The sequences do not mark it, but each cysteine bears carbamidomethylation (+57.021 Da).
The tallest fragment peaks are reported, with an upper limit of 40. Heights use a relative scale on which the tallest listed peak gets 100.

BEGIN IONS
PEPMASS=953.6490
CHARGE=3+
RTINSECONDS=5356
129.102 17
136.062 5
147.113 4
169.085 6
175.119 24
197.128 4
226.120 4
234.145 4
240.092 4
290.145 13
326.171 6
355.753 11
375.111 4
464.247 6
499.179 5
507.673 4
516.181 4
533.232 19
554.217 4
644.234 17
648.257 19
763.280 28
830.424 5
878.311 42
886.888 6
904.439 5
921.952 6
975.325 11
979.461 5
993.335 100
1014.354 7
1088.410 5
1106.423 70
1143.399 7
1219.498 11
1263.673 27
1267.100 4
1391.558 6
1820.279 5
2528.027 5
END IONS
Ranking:
- MES(ph)EGGADDS(ph)AEEGDLLDDDDNEDR - 99%
Formula: C102H157N29O61P2S; Theoretical neutral mass: 2857.9271 Da; Mass error: -0.7 ppm; Intensity explained: 70%; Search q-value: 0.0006; Protein: Heterogeneous nuclear ribonucleoproteins C1/C2 (HNRNPC, P07910); Residues: 251-275; Neutral mass: 2857.925 Da
Ion assignments:
  175.119 y1+
  290.145 y2+
  516.181 b5-H3PO4+
  533.232 y4+
  644.234 b7-H3PO4+
  648.257 y5+
  763.280 y6+
  878.311 y7+
  975.325 y8-H2O+
  993.335 y8+
  1088.410 y9-H2O+
  1106.423 y9+
  1143.399 y21-NH3++
  1219.498 y10+
  1391.558 y12+

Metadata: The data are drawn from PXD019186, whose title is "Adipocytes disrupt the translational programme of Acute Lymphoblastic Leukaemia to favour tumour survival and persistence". Sample organism: Homo sapiens. The sample: strain: Nalm-6; material: leukaemia cells isolated from co-culture; health: acute lymphoblastic leukaemia; medium: RPMI 1640 with 10% FBS; extract: phosphopeptides (TiO2 enrichment). Proteolytic enzyme: trypsin. What were the spectra measured on? Q Exactive.